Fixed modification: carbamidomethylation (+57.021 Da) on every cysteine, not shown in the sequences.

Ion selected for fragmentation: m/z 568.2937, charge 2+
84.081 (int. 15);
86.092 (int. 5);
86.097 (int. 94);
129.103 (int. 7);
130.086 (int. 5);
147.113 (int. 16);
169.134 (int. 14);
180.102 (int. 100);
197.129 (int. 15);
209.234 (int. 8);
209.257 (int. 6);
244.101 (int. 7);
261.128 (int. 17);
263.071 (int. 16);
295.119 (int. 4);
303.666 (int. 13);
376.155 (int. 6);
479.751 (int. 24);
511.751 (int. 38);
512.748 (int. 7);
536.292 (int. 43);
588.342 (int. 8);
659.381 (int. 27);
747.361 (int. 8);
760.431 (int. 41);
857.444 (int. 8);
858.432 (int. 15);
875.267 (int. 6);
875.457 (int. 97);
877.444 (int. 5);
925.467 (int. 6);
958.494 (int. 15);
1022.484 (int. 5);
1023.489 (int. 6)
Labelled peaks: y1 at 147.11; y5 at 588.34; y6 at 659.38; y7 at 760.43; y8 at 875.46; y9 at 1022.48; y9++ at 511.75; b2 at 261.13; b3 at 376.16; y1-H2O at 129.10; y1-NH3 at 130.09; y8-H2O at 857.44; y8-NH3 at 858.43; y9-CH4SO at 958.49; y9-CH4SO++ at 479.75; b2-CH4SO at 197.13; prec-CH4SO++ at 536.29; int. M(ox)D at 263.07; immonium K-NH3 at 84.08; immonium L/I at 86.10; y9 isotope at 1023.49
ID: IM(ox)DTAGRVEK, very strong
Precursor mass error: +2.2 ppm; Explained intensity: 73%; Cleavages seen: 6 of 9; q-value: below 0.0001; Measured neutral mass: 1134.573 Da

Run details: The sample analysed here came from Burkholderia sp. H5.7(2011). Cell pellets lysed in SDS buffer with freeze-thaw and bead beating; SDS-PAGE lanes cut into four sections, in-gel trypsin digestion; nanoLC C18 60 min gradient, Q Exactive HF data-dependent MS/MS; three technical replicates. Sample details: strain: SRS-46; genome: SAMN08567954; material: cells; treatment: untreated (no uranium); dose: 0 µM uranium; time: 1 day; medium: 4 M medium with 0.04% yeast extract. The peptides come from proteins digested with trypsin.